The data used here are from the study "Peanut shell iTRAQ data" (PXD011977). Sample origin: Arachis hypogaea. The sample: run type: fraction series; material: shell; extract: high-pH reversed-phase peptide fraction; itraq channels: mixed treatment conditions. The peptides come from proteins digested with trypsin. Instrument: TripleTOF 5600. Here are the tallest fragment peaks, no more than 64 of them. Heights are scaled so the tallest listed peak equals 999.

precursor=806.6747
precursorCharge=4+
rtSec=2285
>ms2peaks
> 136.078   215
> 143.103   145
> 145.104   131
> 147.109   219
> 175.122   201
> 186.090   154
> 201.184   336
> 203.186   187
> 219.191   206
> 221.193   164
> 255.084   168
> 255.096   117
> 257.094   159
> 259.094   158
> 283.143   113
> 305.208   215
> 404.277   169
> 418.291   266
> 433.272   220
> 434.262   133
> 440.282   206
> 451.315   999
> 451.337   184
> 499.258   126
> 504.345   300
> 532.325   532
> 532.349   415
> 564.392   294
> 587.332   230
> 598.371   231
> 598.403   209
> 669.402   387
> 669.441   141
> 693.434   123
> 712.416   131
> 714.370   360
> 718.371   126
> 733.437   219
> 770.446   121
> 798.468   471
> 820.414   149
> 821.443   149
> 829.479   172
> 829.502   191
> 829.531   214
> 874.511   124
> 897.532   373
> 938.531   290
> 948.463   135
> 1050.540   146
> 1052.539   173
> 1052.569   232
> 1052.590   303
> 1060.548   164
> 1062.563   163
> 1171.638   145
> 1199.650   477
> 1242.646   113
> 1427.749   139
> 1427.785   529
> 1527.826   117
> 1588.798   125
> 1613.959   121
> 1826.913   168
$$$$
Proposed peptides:
1) (itraq8)-LHGGTPANFLDVGGNASEGQVVEAFK(itraq8) picked at isotope +1 (40%)
2) (itraq8)-LHGGTPANFLDVGGN(deam)ASEGQVVEAFK(itraq8) (35%)
3) (itraq8)-LHGGTPANFLDVGGNASEGQ(deam)VVEAFK(itraq8) (5%)
Neutral mass: 3222.670 Da (M+1 peak)
Assignments (best match): 451.315 y1, 798.468 y4, 897.532 y5, 418.291 b1, 669.402 b4, 770.446 b5, 434.262 b6^2, 938.531 b7, 1052.569 b8, 1199.650 b9, 1427.749 b11, 714.370 b11^2, 948.463 b17-NH3^2